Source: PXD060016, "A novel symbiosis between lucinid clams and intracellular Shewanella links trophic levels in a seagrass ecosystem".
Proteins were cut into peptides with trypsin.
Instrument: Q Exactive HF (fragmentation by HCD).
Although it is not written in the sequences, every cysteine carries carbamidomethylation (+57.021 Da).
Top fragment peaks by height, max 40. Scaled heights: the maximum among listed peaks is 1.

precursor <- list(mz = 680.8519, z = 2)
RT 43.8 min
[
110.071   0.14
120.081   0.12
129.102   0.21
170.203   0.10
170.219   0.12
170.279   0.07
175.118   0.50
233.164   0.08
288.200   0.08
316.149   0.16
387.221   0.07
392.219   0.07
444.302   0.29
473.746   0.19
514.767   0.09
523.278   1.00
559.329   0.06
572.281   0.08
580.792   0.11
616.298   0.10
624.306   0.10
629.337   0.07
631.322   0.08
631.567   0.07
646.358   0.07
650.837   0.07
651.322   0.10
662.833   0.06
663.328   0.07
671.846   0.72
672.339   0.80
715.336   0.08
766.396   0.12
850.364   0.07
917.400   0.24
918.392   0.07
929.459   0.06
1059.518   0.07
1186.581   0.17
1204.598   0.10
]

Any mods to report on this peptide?
Nope.

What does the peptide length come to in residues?
Residue count: 11.

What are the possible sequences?
LSDVYHSDLRR
Assignment confidence: 99%
Alternatives: n/a

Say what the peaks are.
y1 = 175.12, y3 = 444.30, y4 = 559.33, y5 = 646.36, y7++ = 473.75, y8++ = 523.28, y9++ = 580.79, y10++ = 624.31, b3 = 316.15, b6 = 715.34, b8 = 917.40, b10 = 1186.58, y5-NH3 = 629.34, y6-NH3 = 766.40, y7-NH3 = 929.46, y8-NH3++ = 514.77, y9-NH3++ = 572.28, parent-H2O++ = 671.85, parent-NH3++ = 672.34, imm. H = 110.07